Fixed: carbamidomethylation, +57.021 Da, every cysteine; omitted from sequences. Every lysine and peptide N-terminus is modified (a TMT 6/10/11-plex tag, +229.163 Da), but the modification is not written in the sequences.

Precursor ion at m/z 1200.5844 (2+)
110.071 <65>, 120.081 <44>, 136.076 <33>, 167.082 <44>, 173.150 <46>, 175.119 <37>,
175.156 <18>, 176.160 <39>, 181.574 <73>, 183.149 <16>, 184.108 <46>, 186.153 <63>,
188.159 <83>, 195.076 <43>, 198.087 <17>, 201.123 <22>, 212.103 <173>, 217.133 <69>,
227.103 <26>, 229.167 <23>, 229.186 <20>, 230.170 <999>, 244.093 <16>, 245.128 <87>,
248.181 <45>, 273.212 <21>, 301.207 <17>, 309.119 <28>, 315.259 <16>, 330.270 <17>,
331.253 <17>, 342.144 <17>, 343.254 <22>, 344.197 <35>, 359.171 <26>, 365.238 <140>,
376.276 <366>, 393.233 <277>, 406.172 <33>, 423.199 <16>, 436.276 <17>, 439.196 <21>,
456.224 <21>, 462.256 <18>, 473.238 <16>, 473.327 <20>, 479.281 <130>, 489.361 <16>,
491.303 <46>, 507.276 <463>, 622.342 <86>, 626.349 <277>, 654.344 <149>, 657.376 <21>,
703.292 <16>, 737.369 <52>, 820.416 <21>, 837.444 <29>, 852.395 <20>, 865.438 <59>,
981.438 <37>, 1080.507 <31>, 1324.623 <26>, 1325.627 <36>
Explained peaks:
376.276 → y1
491.303 → y2
622.342 → y3
737.369 → y4
852.395 → y5
981.438 → y6
1080.507 → y7
1324.623 → y9
393.233 → b1
507.276 → b2
654.344 → b3
865.438 → b5
365.238 → a1
479.281 → a2
626.349 → a3
837.444 → a5
184.108 → internal-PN-CO
212.103 → internal-PN
217.133 → internal-FP-CO
245.128 → internal-FP
344.197 → internal-PFV
359.171 → internal-NFP
423.199 → internal-PNPN
456.224 → internal-FPNP
473.238 → internal-PFVE
703.292 → internal-PFVEDD
120.081 → immonium F
136.076 → immonium Y
230.170 → intact tag
1325.627 → y9 13C
Matches: {"YNFPNPNPFVEDDMDK": 0.99}
Modifications: only the fixed ones
Formula: C103[13C]8H160N22[15N]2O33S
Calculated monoisotopic mass: 2399.1509 Da
Error: +1.4 ppm
Intensity explained: 79%
Backbone bonds with an ion: 12 of 15

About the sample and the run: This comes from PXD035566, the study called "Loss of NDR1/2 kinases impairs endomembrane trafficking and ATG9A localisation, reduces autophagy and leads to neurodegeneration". The material is from Mus musculus. Recorded for this sample: strain: C57BL/6J background; material: hippocampus; time: postnatal day 20; extract: total proteome (phospho-enrichment flow-through), high-pH reversed-phase fraction; tmt mix: 5 control and 5 Ndr1/2 double knockout hippocampi; fraction: high-pH fraction 4. The proteins were cleaved with trypsin. The measurements used Orbitrap Eclipse as the mass spectrometer and HCD for fragmentation.